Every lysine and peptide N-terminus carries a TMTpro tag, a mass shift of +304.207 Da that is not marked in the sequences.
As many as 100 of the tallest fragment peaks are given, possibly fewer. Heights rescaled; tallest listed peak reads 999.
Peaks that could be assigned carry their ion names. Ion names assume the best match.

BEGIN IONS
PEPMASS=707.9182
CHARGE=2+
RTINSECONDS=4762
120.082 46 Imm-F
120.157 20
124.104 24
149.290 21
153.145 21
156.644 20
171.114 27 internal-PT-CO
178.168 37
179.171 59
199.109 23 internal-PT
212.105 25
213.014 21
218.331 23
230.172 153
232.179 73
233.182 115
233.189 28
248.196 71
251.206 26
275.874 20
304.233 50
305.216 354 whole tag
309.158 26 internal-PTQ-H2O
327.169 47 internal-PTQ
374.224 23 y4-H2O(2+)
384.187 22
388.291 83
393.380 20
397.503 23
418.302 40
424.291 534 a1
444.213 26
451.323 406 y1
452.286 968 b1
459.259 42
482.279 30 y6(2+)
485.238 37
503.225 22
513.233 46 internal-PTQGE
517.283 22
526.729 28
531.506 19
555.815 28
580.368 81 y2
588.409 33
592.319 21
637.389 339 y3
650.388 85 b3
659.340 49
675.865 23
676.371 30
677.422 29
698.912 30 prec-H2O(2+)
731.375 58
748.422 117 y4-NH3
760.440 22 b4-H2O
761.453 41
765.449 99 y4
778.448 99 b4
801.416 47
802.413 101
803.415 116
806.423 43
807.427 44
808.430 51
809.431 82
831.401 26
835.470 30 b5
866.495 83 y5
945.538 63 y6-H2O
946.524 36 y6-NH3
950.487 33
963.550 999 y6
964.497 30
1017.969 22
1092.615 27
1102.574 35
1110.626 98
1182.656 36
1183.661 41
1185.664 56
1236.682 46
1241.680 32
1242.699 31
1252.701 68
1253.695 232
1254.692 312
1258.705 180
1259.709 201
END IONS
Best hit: FPTQGEK
Match confidence: very strong, 99%
Alternative assignments: none in contention
PTMs: only the fixed ones
Monoisotopic mass: 1413.8113 Da
Backbone bonds with an ion: 6 of 6
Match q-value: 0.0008
Protein match: Phosphatidylinositol 4-kinase alpha (Pi4ka, E9Q3L2)
Protein positions: 1395-1401
Organism: Mus musculus
Neutral mass: 1413.822 Da
Residues the ladder does not order: none

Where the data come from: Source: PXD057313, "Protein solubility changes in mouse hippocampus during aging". The material is from Mus musculus. The protease here was trypsin. MS instrument: Orbitrap Exploris 480 | fragmentation: HCD.